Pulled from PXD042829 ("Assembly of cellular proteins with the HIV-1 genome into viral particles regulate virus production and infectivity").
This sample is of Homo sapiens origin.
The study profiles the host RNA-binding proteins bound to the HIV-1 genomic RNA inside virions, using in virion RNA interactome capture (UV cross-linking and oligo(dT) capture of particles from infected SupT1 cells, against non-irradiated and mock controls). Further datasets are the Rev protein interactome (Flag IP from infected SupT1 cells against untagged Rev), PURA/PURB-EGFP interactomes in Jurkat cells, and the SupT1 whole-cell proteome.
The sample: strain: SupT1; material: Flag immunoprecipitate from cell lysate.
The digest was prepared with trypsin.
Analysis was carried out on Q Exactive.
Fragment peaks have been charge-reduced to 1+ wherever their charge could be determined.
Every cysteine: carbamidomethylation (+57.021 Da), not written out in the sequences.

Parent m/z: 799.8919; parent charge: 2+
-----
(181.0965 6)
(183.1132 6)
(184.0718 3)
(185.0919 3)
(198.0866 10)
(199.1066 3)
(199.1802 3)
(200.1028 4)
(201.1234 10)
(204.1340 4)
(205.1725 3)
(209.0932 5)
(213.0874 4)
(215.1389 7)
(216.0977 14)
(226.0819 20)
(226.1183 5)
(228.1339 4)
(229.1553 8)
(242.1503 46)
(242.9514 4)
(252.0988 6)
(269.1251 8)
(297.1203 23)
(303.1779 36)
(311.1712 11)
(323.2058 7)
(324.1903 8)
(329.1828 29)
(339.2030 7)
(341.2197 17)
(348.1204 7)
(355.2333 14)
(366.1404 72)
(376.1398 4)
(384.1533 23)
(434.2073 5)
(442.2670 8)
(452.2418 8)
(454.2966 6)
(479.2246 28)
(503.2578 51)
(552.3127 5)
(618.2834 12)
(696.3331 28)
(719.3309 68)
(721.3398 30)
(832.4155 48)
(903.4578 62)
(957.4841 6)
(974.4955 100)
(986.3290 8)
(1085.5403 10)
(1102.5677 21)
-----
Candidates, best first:
- (-17.03)-QNASLQAAITDAEQR 99%
PTMs: cyclisation to pyroglutamate on the N-terminus
Precursor error: -0.2 ppm
Share of listed intensity explained: 77%
Bonds covered: 11 of 14
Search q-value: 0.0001
Neutral mass: 1597.769 Da
Stretches of unproven order: Q1-N2, A12-E13, Q14-R15
Peak assignments:
303.1779  y(2)
503.2578  y(4)
618.2834  y(5)
719.3309  y(6)
832.4155  y(7)
903.4578  y(8)
974.4955  y(9)
1102.5677  y(10)
226.0819  b(2)
297.1203  b(3)
384.1533  b(4)
696.3331  b(7)
1085.5403  y(10)-NH3
366.1404  b(4)-H2O
479.2246  b(5)-H2O
198.0866  a(2)
269.1251  a(3)
183.1132  internal-SL-H2O
200.1028  internal-QA
201.1234  internal-SL
215.1389  internal-IT
242.1503  internal-LQ
311.1712  internal-SLQ-H2O
329.1828  internal-SLQ